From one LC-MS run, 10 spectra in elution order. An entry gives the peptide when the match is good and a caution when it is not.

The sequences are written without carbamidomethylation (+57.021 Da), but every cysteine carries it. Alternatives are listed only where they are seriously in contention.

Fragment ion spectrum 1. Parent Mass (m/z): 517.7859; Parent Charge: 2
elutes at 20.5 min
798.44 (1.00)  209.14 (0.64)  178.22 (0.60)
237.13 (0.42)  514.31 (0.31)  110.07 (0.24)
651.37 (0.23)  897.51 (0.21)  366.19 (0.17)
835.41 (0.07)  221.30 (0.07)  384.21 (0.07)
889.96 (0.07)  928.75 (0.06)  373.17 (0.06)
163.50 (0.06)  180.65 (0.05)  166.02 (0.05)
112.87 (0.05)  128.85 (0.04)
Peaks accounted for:
ion	m/z
imm. H	110.07
a2	209.14
b2	237.13
b3-H2O	366.19
b3	384.21
y3	514.31
y4	651.37
y5	798.44
y6	897.51
Rank 1: HVFHPK(+114.04)R
Confidence: very high

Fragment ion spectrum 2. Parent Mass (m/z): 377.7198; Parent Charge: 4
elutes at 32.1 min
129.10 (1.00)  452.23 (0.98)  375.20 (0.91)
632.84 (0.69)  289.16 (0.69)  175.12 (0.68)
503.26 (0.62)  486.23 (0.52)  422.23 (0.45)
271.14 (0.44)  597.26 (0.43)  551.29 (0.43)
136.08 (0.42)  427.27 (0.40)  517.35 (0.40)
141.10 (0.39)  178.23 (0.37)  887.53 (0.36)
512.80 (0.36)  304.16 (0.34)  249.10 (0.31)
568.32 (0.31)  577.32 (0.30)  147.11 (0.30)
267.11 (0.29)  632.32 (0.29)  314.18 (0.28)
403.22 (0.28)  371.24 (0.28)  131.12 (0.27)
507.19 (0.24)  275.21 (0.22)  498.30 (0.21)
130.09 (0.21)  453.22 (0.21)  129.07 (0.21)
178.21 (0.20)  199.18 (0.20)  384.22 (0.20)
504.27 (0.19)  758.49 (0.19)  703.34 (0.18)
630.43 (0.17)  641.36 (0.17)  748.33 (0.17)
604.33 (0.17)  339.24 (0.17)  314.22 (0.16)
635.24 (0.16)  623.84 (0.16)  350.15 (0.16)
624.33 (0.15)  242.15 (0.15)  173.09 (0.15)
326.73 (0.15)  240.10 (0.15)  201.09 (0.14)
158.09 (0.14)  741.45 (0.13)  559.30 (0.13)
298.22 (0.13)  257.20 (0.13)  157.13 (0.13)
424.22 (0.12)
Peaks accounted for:
ion	m/z
y1-H2O	129.10
y1-NH3	130.09
y1	147.11
a2	199.18
y2-H2O	257.20
y2	275.21
y8⁴⁺	289.16
y5-NH3²⁺	371.24
y7²⁺	512.80
y3	517.35
y8-H2O²⁺	568.32
y8²⁺	577.32
y4	630.43
y9-NH3²⁺	632.84
y9²⁺	641.36
y5-NH3	741.45
y5	758.49
y6	887.53
Rank 1: ILQEHEQIK(+114.04)KK
Confidence: high
Other candidates: ILQEHEQIKK(+114.04)K (very low)

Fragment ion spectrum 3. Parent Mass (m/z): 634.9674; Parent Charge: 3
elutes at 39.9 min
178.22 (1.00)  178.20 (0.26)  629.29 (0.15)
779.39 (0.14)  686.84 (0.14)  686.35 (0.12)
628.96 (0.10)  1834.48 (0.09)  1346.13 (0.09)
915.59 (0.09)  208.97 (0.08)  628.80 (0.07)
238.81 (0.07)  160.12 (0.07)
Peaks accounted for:
ion	m/z
p-H2O³⁺	628.96
p-NH3³⁺	629.29
y10²⁺	686.35
y12²⁺	779.39
Rank 1: ESESVDK(+114.04)VMDQKEHK
Confidence: very low
Other candidates: ESESVDKVMDQK(+114.04)EHK (very low); ESESVDKVMDQKEHK(+114.04) (very low)

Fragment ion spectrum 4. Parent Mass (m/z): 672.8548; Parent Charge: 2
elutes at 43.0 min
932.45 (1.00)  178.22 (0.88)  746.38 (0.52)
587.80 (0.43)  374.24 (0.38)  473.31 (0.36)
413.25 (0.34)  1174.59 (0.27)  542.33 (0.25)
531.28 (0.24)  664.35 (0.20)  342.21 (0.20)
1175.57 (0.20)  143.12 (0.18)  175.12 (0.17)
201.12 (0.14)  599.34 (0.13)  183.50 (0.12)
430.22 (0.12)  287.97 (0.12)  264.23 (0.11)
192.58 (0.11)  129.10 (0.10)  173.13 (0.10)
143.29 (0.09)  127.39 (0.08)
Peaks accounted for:
ion	m/z
a2	143.12
y1	175.12
int VK(+114.04)	342.21
b3	413.25
y4	531.28
y8²⁺	587.80
b4	599.34
p-NH3²⁺	664.35
y6	746.38
y7	932.45
y8	1174.59
Rank 1: AVK(+114.04)WSQQVER
Confidence: very high

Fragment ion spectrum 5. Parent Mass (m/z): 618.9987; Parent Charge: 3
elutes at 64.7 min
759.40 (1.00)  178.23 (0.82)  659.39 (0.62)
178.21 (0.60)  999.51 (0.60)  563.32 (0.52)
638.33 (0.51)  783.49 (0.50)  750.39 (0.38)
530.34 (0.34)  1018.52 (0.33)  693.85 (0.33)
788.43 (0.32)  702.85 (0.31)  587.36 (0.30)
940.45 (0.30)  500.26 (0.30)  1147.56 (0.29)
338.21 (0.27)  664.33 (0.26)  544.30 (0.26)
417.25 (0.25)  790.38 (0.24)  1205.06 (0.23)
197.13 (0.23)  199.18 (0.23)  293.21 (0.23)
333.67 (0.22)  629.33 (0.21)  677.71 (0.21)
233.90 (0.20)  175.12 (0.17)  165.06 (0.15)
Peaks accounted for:
ion	m/z
y1	175.12
a2	197.13
b3	338.21
y2	417.25
y3	530.34
y9-H2O²⁺	629.33
y9²⁺	638.33
y4	659.39
y10-H2O²⁺	693.85
y10²⁺	702.85
y11-H2O²⁺	750.39
y11²⁺	759.40
y5	788.43
y7	1018.52
y8	1147.56
Rank 1: (-17.03)-QIILEKEETEELK(+114.04)R
Confidence: very high

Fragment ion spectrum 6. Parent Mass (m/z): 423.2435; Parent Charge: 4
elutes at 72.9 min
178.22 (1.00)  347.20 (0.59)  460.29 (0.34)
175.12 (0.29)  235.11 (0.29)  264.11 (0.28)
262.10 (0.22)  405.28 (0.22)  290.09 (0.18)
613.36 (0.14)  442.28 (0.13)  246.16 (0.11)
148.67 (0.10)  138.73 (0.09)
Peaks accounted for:
ion	m/z
y1	175.12
y2	246.16
y3	347.20
y4-H2O	442.28
y4	460.29
b5	613.36
Rank 1: KIEEIK(+114.04)DFLLTAR
Confidence: moderate
Other candidates: K(+114.04)IEEIKDFLLTAR (very low)

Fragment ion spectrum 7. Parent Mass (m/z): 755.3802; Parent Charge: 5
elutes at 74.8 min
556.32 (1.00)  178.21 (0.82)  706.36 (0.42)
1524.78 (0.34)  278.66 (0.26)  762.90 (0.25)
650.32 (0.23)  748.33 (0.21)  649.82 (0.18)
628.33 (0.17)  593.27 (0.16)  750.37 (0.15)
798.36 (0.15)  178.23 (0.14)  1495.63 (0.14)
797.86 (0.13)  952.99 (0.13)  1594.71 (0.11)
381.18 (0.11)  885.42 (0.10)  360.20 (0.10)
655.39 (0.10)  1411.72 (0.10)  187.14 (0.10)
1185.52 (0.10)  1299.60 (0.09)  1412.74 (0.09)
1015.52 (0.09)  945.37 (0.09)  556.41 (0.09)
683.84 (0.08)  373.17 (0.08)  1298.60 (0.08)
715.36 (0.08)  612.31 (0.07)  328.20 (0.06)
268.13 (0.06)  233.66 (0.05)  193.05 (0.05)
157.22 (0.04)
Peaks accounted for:
ion	m/z
y5²⁺	278.66
y6²⁺	328.20
y3	360.20
b3	373.17
int PPDA	381.18
y5	556.32
b10²⁺	593.27
b11²⁺	649.82
b11²⁺ iso1	650.32
y6	655.39
b12²⁺	706.36
y21³⁺	750.37
b13²⁺	762.90
y16²⁺	885.42
b17²⁺	952.99
b10	1185.52
b11	1298.60
b11 iso1	1299.60
b12	1411.72
b13	1524.78
Rank 1: KDEPK(+114.04)SGEEALIIPPDAVAVDCKDPDDVVPVGQR
Confidence: moderate
Other candidates: K(+114.04)DEPKSGEEALIIPPDAVAVDCKDPDDVVPVGQR (very low)

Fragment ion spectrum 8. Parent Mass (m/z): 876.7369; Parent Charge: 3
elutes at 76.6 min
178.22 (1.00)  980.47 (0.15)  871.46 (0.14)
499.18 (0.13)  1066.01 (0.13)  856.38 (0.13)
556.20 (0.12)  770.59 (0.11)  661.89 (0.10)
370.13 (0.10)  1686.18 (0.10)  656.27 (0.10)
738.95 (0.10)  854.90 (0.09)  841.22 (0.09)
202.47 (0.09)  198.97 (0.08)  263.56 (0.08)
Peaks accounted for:
ion	m/z
b4	370.13
b5	499.18
b6	556.20
y5	656.27
y7	856.38
y16²⁺	980.47
Rank 1: (-17.03)-QSNGEGIGVFQQSSK(+114.04)QSLFDSCK
Confidence: high

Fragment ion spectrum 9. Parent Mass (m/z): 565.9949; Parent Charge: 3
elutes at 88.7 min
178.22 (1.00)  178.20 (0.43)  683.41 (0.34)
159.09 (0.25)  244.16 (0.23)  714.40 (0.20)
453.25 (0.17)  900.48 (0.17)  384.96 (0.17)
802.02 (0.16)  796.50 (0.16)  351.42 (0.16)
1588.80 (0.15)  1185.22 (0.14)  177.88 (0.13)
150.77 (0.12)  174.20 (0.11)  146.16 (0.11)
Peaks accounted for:
ion	m/z
imm. W	159.09
y2	244.16
b5	683.41
y6	714.40
y7	900.48
Rank 1: K(+114.04)VDLIIWEIEVPK
Confidence: high

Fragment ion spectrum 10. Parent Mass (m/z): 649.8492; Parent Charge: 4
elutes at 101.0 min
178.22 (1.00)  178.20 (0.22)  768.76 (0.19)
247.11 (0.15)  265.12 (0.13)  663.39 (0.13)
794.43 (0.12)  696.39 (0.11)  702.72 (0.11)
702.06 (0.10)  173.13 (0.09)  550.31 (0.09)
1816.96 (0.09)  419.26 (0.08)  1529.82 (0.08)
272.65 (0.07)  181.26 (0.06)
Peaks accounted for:
ion	m/z
a2	265.12
y4	419.26
y5	550.31
y6	663.39
y17³⁺	702.06
y19³⁺	768.76
y7	794.43
Rank 1: EYSLEEVKELLNK(+114.04)LMLMSGKK
Confidence: low
Other candidates: EYSLEEVK(+114.04)ELLNKLMLMSGKK (low)

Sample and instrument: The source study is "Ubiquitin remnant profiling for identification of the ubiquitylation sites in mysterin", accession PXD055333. Sample species: Homo sapiens. Protease used: trypsin. The measurements used Orbitrap Fusion Lumos as the mass spectrometer and HCD for fragmentation.